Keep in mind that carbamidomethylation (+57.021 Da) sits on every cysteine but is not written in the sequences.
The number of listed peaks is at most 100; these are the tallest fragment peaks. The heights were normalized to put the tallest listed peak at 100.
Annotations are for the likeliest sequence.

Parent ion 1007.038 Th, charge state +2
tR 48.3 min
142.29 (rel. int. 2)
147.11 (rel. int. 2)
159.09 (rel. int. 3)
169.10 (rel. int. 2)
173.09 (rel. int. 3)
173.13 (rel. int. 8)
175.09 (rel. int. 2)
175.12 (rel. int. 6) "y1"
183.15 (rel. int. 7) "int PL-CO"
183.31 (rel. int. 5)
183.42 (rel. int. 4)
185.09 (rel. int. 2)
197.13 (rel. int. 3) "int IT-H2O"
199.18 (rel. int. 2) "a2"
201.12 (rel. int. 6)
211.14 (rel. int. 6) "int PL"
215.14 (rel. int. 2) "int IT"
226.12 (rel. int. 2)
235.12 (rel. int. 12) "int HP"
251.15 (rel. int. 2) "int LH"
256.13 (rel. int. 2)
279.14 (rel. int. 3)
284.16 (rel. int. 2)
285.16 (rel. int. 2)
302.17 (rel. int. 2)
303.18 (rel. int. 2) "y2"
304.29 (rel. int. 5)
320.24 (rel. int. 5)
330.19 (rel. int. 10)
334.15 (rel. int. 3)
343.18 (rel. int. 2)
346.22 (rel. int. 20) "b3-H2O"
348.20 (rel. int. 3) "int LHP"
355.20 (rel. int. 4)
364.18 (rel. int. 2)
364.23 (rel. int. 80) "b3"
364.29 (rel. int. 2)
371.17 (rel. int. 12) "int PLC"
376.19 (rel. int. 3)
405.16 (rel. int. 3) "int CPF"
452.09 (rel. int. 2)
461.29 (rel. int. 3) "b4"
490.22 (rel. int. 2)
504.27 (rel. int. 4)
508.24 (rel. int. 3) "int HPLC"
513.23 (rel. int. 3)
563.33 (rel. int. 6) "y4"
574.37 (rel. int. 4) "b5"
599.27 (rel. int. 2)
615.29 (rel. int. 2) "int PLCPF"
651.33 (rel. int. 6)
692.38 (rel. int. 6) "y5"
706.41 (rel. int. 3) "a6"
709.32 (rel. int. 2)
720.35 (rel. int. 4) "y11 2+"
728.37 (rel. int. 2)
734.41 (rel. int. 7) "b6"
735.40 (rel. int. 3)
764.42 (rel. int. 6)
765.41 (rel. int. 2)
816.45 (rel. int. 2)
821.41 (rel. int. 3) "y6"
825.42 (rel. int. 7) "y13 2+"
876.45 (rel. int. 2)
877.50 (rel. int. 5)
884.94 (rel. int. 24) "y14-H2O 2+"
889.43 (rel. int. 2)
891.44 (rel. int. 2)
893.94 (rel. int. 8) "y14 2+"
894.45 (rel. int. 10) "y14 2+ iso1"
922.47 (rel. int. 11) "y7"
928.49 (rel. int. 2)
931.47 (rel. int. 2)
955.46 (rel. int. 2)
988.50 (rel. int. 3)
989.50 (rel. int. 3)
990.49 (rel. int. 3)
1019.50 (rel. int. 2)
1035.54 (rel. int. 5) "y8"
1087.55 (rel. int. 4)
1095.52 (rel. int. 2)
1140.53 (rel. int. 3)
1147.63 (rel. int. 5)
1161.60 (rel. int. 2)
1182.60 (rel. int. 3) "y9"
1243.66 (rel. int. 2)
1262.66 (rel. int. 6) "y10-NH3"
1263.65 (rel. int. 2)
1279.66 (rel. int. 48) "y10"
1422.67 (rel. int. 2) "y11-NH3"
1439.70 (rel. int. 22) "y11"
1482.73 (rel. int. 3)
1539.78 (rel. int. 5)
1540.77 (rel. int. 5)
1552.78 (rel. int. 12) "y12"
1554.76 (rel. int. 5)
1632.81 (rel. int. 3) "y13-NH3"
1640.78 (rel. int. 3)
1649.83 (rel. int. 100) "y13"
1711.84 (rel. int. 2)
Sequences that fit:
1) LLHPLCPFITEELFQR (prob. 99%)
Calculated monoisotopic mass: 2012.0554 Da
Backbone bonds with an ion: 13 of 15
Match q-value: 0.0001
From protein: valine--tRNA ligase (TGGT1_253290, S7W1N6)
Location: 889-904
Taxon: Toxoplasma gondii
Observed mass: 2012.061 Da

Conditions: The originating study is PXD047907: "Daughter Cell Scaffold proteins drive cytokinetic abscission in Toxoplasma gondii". The sample under study is from Toxoplasma gondii GT1. Sample conditions: material: tachyzoites. The digestion used trypsin. Source instrument: Q Exactive.